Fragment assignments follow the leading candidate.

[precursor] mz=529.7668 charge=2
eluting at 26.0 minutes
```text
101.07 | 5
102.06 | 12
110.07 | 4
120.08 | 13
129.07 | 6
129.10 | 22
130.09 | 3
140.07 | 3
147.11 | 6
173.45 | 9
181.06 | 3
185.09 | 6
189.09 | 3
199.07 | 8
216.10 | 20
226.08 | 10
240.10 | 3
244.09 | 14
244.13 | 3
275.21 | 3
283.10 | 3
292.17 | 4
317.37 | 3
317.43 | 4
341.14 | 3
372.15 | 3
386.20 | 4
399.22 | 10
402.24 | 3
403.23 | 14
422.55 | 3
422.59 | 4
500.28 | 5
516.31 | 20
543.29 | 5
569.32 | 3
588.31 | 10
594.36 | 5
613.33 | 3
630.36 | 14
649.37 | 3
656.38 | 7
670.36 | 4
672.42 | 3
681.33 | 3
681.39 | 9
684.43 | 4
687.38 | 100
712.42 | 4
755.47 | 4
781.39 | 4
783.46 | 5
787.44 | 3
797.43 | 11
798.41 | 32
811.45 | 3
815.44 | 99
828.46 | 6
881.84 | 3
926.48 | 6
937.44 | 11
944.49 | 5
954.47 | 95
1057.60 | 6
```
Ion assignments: 101.07 immonium Q, 102.06 immonium E, 216.10 a2, 226.08 b2-H2O, 244.09 b2, 372.15 b3, 386.20 y3-NH3, 399.22 y7-H2O^2, 403.23 y3, 516.31 y4, 613.33 y5-NH3, 630.36 y5, 670.36 y6-NH3, 687.38 y6, 797.43 y7-H2O, 798.41 y7-NH3, 815.44 y7, 926.48 y8-H2O, 944.49 y8
Ranking:
  NEQGNLREV [99%]
Modifications: none
Chemical formula: C42H71N15O17
Calculated mass: 1057.5152 Da
Precursor mass error: +3.6 ppm
Explained intensity: 55%
Bond coverage: 6 of 8
Residues the ladder does not order: R7-V9

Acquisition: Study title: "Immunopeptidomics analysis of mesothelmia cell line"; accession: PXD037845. Species: Homo sapiens. No protease was added before measurement. The mass spectrometer used for acquisition was Orbitrap Fusion.